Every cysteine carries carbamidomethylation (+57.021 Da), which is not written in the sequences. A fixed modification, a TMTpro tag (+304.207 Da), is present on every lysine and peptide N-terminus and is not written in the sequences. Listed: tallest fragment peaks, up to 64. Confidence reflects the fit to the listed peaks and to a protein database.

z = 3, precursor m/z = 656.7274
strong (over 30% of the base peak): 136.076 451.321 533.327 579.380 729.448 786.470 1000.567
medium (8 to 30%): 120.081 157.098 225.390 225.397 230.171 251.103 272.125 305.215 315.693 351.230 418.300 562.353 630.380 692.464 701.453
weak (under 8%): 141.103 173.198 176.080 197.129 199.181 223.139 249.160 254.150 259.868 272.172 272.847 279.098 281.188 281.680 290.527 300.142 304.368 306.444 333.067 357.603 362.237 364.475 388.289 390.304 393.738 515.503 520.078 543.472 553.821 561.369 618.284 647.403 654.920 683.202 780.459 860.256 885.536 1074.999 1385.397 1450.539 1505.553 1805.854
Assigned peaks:
  451.32 y1
  579.38 y2
  692.46 y3
  418.30 b1
  533.33 b2
  630.38 b3
  729.45 b4
  786.47 b5
  885.54 b6
  1000.57 b7
  561.37 y2-H2O
  562.35 y2-NH3
  281.68 y2-NH3(2+)
  390.30 a1
  701.45 a4
  157.10 internal-VG
  197.13 internal-PV
  251.10 internal-DY-CO
  254.15 internal-PVG
  272.13 internal-GVD
  279.10 internal-DY
  136.08 imm. Y
  305.22 tag ion
Best hit: IDPVGVDYILQK (prob. 99%)
Formula: C79[13C]14H152N16[15N]4O25; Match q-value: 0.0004; Neutral mass: 1967.160 Da; Residues whose order the peaks leave open: Y8-I9

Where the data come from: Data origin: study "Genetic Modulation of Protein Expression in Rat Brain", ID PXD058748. Biological source: Rattus norvegicus. Proteins were proteolysed with trypsin. Acquisition: HCD on Orbitrap Fusion.